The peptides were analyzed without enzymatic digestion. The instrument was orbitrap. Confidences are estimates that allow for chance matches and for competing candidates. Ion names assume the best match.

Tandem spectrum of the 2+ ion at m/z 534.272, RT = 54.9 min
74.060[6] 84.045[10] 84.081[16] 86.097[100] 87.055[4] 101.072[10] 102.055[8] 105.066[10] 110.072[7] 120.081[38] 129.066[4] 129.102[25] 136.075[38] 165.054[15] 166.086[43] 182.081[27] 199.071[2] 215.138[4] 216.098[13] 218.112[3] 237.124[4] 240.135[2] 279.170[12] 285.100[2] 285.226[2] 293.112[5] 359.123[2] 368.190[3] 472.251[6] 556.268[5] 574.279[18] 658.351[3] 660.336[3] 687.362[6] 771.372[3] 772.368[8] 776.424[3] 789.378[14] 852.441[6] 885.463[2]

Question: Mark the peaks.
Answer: 74.060 (Imm-T), 84.045 (Imm-E-H2O), 84.081 (Imm-K-NH3), 86.097 (Imm-L/I), 101.072 (Imm-Q), 102.055 (Imm-E), 120.081 (Imm-F), 166.086 (y1), 199.071 (b2-NH3), 216.098 (b2), 279.170 (y2), 472.251 (b4), 660.336 (b6), 789.378 (b7), 852.441 (y7)

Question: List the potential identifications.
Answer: SQKQSTELF
Est. probability: 99%

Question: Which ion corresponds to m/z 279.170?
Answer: For m/z 279.170, the assignment is y2: the last 2 residues (LF), charge 1+.

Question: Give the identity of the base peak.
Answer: You are looking at Imm-L/I at m/z 86.097, which corresponds to the immonium ion of leucine or isoleucine.

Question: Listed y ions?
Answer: y1, y2 and y7.